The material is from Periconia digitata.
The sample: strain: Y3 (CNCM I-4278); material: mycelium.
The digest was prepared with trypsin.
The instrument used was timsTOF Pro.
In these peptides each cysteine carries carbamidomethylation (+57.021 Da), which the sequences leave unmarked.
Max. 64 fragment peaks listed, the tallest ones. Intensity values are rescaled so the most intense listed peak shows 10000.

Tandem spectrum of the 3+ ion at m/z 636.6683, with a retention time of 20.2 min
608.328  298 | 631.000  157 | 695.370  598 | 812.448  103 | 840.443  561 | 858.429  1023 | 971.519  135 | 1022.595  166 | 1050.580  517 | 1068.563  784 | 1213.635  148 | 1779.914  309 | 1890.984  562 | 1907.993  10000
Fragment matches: 695.370 is y7; 858.429 is y8; 971.519 is y9; 1068.563 is y10; 1779.914 is y16; 840.443 is b7; 1050.580 is b9; 1213.635 is b10; 812.448 is a7; 631.000 is prec-17(3+); 1907.993 is prec
Likeliest peptide: KEEKPVEPIYSGALGYK [fairly confident, 90%]
PTMs: none
Calculated mass: 1907.0040 Da
Mass error: -11.0 ppm
Explained intensity: 93%
Bond coverage: 5 of 16
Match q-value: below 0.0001
Protein: PH domain-containing protein (PDIGIT_LOCUS1095, A0A9W4U303)
Residues: 69-85
Protein's organism: Periconia digitata
Precursor neutral mass: 1906.983 Da
Order taken from the database: E2-E7, S11-K17